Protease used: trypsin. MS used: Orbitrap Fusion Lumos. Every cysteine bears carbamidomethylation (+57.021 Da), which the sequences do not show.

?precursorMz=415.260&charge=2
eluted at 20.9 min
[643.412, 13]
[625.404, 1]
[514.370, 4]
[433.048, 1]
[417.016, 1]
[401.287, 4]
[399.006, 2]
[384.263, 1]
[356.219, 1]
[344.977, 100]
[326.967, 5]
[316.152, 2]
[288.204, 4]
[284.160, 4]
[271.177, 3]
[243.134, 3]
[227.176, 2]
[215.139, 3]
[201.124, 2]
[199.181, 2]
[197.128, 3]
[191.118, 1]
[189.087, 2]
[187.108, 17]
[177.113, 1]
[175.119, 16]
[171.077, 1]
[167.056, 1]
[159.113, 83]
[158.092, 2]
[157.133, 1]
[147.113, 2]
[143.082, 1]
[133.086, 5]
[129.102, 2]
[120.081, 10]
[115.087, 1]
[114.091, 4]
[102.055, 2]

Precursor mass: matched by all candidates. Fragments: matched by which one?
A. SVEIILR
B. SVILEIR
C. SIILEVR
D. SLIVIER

Option A. Count the b and y ions that match: 7 for A, 4 for B, 2 for C and 2 for D.

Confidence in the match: 0.99
Fragment matches:
159.113  a2
187.108  b2
175.119  y1
643.412  y5
288.204  y2
401.287  y3
514.370  y4
271.177  y2-NH3
215.139  int EI-CO
243.134  int EI
199.181  int II-CO
158.092  y1-NH3
316.152  b3
227.176  int II
102.055  imm(E)
625.404  y5-H2O
356.219  int EII
384.263  y3-NH3